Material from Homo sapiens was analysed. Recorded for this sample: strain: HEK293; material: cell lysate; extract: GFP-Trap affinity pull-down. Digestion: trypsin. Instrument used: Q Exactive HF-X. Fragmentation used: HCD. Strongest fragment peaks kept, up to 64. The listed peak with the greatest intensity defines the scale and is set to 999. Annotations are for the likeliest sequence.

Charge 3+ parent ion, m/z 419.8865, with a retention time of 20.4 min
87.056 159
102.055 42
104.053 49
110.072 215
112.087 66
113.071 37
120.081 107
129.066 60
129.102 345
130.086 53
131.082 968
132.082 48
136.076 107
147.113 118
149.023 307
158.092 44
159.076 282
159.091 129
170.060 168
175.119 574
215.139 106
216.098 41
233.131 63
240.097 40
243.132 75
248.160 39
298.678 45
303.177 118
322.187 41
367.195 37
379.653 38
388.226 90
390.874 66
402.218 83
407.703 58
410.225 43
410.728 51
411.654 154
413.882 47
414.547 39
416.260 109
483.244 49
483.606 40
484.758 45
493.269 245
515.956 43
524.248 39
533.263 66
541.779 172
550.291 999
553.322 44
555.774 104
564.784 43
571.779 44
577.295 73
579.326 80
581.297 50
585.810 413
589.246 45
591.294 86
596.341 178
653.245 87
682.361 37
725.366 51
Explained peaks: {"immonium N": 87.056, "immonium E": 102.055, "immonium H": 110.072, "immonium R-NH3": 112.087, "immonium F": 120.081, "a2": 131.082, "y1-NH3": 158.092, "b2": 159.076, "y1": 175.119, "y2": 303.177, "y8^3+": 367.195, "y9^3+": 390.874, "y6-H2O^2+": 410.728, "parent-H2O^3+": 413.882, "y3": 416.260, "y7-NH3^2+": 484.758, "y7^2+": 493.269, "b9-H2O^2+": 533.263, "y8-NH3^2+": 541.779, "y8^2+": 550.291, "y4": 553.322, "y9-NH3^2+": 577.295, "y9^2+": 585.810, "y5": 682.361}
What it could be: {"SANFREHIQR": "99%"}
Chemical formula: C53H84N20O16 | Precursor mass error: +0.2 ppm | Explained intensity: 60% | Protein: E3 ubiquitin-protein ligase RNF114 (RNF114, Q9Y508) | Position in protein: 188-197 | Protein's organism: Homo sapiens | Residues the ladder does not order: F4-R5